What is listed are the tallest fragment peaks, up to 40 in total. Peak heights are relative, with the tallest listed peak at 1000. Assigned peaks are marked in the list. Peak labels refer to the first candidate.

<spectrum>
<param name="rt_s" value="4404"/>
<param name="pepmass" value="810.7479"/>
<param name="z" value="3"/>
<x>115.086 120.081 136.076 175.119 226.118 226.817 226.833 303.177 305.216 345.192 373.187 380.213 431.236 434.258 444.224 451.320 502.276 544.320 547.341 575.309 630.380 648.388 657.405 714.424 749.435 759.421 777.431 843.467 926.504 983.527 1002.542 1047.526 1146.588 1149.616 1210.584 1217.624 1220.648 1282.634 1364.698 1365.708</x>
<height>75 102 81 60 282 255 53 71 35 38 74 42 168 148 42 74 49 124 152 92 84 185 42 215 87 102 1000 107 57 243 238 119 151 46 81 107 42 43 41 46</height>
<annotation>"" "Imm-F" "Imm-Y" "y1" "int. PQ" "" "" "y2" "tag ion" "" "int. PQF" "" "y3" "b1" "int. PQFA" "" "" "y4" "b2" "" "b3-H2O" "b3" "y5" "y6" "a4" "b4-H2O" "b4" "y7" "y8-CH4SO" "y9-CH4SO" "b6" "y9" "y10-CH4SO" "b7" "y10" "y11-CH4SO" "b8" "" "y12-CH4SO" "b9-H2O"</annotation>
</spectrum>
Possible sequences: {"[TMTpro]-EITEPQFAYGM[Oxidation]EGLLQQR": "99%"}
PTMs: a TMTpro tag on the N-terminus and oxidation on M11 | Share of listed intensity explained: 86% | Cleavages seen: 15 of 17 | Observed mass: 2429.222 Da | Residues the ladder does not order: P5-Q6, G10-M11

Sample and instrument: The protease used was trypsin. The mass spectrometer used for acquisition was Orbitrap Fusion Lumos.